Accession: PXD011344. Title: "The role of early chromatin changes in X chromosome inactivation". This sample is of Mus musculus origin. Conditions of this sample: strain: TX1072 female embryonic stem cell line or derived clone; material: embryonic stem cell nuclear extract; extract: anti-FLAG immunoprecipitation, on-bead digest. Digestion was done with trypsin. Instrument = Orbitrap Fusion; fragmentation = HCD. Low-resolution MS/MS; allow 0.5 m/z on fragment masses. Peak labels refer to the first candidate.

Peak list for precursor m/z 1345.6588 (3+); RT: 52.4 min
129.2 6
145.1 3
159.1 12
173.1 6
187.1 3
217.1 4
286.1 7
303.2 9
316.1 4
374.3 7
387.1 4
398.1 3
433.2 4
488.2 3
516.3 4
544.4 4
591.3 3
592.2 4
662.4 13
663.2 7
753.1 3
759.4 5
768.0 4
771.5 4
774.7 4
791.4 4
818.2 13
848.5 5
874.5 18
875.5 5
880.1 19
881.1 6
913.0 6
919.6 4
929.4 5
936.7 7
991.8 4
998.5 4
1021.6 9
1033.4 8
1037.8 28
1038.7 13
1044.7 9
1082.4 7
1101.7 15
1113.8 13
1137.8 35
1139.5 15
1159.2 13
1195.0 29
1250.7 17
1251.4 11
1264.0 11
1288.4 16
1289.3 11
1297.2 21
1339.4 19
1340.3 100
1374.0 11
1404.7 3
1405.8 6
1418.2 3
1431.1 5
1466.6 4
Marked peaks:
303.2,y3 +GVK
374.3,y4 +A
591.3,y6 +NC
662.4,y7 +A
874.5,y9 +PD
1021.6,y10 +F
1037.8,y20++
1101.7,y21++ +K
1195.0,y23++ +SV
1374.0,y26++ +END
173.1,b2 +TA
433.2,b4 +LF
791.4,b7 +END
919.6,b8 +K
1264.0,b36+++
129.2,y1-H2O
759.4,y8-H2O
544.4,b5-H2O
145.1,a2
1033.4,b9 or y30-H2O+++
1339.4,precursor-H2O+++
875.5,y9 13C
Interpretation: TALFENDKNAAIENDSVKPTRPSSNAIEFPDANCAGVK at M+1 0.70; TALFENDKNAAIENDSVKPTRPSSN(deam)AIEFPDANCAGVK 0.05; TALFENDKNAAIEN(deam)DSVKPTRPSSNAIEFPDANCAGVK 0.05